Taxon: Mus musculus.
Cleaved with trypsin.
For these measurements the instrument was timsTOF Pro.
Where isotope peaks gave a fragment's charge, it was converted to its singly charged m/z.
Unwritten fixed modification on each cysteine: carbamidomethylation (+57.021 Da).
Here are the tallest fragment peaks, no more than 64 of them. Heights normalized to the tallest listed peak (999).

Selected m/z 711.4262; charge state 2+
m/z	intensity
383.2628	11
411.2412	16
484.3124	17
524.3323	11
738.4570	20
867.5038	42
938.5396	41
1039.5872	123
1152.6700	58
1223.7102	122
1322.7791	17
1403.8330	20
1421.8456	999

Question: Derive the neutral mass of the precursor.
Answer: Using (m/z − 1.00728) × 2, the mass is 1420.838 Da.

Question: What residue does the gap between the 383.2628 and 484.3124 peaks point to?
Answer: The distance between the peaks is 101.0496, which fits the residue mass of threonine (T), 101.0477.

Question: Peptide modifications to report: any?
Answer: Yes, specifically hydroxyisobutyrylation on K8.

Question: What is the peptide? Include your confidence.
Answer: VVAITAEK[+86.0368]IVHR
Assignment confidence: high
Also possible: none in contention

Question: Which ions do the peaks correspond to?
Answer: 383.26 = b(4), 411.24 = y(3), 484.31 = b(5), 524.33 = y(4), 738.46 = y(5), 867.50 = y(6), 938.54 = y(7), 1039.59 = y(8), 1152.67 = y(9), 1223.71 = y(10), 1322.78 = y(11), 1421.85 = p

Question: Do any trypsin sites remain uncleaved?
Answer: It has none.

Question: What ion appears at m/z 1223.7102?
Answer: The peak at m/z 1223.7102 belongs to y(10), i.e. the last 10 residues (AITAEKIVHR), charge 1+.